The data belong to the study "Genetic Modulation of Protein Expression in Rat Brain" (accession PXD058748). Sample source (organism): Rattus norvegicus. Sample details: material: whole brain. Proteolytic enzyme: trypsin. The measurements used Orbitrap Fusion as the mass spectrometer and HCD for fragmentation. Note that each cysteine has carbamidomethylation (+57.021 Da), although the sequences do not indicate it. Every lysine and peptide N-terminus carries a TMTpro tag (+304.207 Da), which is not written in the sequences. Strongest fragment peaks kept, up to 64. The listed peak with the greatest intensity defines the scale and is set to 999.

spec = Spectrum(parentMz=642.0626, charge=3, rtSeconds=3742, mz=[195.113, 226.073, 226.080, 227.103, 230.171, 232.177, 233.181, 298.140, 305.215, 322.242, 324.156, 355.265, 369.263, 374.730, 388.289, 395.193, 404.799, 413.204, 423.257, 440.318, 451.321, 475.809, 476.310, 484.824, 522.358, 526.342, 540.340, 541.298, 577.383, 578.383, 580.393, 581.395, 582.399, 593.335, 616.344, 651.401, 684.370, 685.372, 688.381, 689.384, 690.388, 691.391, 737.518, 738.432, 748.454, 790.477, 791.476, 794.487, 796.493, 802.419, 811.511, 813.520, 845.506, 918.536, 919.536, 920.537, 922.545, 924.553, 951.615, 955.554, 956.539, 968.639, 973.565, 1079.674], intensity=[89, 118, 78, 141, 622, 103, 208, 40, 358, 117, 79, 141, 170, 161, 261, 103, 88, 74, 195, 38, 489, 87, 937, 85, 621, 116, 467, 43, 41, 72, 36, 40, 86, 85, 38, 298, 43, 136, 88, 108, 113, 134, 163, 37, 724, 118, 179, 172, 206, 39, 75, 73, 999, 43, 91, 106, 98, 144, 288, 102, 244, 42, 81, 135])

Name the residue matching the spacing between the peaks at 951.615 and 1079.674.
Taking the difference yields 128.059, in agreement with glutamine (Q), residue mass 128.059.

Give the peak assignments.
451.321  y1 +K
522.358  y2 +A
651.401  y3 +E
748.454  y4 +P
374.730  y4^2
845.506  y5 +P
423.257  y5^2
973.565  y6 +Q
737.518  b1 +K
369.263  b1^2
951.615  b3 +VD
476.310  b3^2
1079.674  b4 +Q
540.340  b4^2
955.554  y6-H2O
956.539  y6-NH3
195.113  int(PP)
227.103  int(PE)
298.140  int(PEA)
324.156  int(PPE)
395.193  int(PPEA)
305.215  intact tag

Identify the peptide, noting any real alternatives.
KVDQPPEAK
Confidence: 0.99